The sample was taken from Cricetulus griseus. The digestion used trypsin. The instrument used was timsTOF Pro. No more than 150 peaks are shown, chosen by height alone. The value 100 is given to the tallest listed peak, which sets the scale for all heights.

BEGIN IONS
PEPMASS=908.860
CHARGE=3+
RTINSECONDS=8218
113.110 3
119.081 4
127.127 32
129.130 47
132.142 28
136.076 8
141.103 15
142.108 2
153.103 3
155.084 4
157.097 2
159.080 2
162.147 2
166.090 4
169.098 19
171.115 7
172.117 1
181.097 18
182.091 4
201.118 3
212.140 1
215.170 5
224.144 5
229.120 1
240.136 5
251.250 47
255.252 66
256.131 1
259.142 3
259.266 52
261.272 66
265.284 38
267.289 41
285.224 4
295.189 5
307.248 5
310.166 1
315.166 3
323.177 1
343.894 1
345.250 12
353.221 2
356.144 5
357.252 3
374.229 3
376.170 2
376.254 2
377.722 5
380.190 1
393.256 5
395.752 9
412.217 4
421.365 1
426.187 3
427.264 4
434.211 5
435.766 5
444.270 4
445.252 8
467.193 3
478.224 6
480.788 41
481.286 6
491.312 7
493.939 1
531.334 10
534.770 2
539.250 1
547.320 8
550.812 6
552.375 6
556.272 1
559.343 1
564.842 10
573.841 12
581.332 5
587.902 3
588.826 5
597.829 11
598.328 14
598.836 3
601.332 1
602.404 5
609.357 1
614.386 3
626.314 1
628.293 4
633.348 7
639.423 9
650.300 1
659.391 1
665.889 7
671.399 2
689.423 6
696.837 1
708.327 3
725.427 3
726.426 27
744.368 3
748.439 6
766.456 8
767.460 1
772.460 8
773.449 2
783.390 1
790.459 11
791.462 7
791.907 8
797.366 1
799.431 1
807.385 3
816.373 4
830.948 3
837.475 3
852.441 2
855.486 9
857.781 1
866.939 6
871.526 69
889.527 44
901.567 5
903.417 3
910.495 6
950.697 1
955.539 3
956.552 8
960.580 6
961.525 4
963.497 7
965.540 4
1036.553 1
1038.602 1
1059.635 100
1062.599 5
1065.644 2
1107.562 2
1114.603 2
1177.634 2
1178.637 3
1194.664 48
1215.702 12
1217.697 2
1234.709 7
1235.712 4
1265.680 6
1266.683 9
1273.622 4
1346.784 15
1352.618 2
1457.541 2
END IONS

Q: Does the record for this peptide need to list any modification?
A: Yes, this peptide carries a TMTpro tag on the N-terminus and a TMTpro tag on K22.

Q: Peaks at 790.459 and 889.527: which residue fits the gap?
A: Between the peaks lies a gap of 99.068, matching valine (V), for which the residue mass is 99.068.

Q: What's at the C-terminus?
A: Residue: lysine (K).

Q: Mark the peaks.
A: 552.38 [y2 +TK[TMTpro]] | 726.43 [y4 +SS] | 955.54 [y6 +TQ] | 1194.66 [y9 +PAA] | 597.83 [y9++] | 1265.68 [y10 +A] | 633.35 [y10++] | 491.31 [b2 +[TMTpro]-SV] | 689.42 [b4 +PT] | 790.46 [b5 +T] | 889.53 [b6 +V] | 960.58 [b7 +A] | 1059.64 [b8 +V] | 1346.78 [b11 +SSL] | 837.48 [y5-NH3] | 1177.63 [y9-NH3] | 588.83 [y9-H2O++] | 671.40 [b4-H2O] | 772.46 [b5-H2O] | 871.53 [b6-H2O] | 1215.70 [b10-H2O] | 556.27 [internal PAATQS] | 127.13 [reporter] | 129.13 [reporter] | 132.14 [reporter] | 598.33 [y9++ iso1] | 791.46 [b5 iso1] | 1178.64 [y9-NH3 iso1] | 1266.68 [y10 iso1]

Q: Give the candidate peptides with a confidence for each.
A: [TMTpro]-SVPTTVAVSSLLAPAATQSSTK[TMTpro] [99%]

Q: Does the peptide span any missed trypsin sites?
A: The peptide contains none.

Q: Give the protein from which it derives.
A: RING-type E3 ubiquitin transferase (Znf598, A0A8C2MQG2), residues 562 to 583.